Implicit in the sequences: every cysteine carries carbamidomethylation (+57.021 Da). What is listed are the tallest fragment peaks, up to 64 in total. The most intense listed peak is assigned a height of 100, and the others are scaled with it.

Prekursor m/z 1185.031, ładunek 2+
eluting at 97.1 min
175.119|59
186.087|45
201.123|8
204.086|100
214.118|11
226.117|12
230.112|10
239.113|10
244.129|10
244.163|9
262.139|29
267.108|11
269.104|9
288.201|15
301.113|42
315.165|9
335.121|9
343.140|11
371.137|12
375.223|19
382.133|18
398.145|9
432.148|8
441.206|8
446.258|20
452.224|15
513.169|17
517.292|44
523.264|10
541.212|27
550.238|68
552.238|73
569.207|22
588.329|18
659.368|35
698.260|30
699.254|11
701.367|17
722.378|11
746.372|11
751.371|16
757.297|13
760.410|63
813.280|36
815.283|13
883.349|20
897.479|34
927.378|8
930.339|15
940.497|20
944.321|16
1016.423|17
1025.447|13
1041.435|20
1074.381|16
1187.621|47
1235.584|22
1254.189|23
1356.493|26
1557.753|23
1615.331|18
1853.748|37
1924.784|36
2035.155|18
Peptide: NADMHEDMQETAVHTAAAALDK (prob. 0.99)
Modified residues: none
Chemical formula: C96H153N29O37S2
Matched intensity: 39%
Bonds covered: 15 of 21
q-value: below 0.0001
Protein match: Probable dynein light chain (Q94748)
Location: 10-31
Precursor neutral mass: 2368.047 Da
Residues whose order the peaks leave open: N1-A2, Q9-V13, D21-K22
Identified fragments:
186.087: b2+
214.118: int AAA
244.129: y2-H2O+
262.139: y2+
301.113: b3+
315.165: int TAAA
375.223: y3+
382.133: int HED
398.145: int MHE
432.148: b4+
446.258: y4+
517.292: y5+
541.212: a5+
569.207: b5+
588.329: y6+
659.368: y7+
698.260: b6+
760.410: y8+
813.280: b7+
897.479: y9+
944.321: b8+
1356.493: b12-NH3+

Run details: Origin (species): Schistosoma mansoni. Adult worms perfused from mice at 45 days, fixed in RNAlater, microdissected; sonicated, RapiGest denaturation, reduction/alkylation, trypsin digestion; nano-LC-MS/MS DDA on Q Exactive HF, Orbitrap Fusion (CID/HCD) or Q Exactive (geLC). Conditions of this sample: material: male head; time: adult, 45 days after mouse infection; sex: male. The proteins were cleaved with trypsin.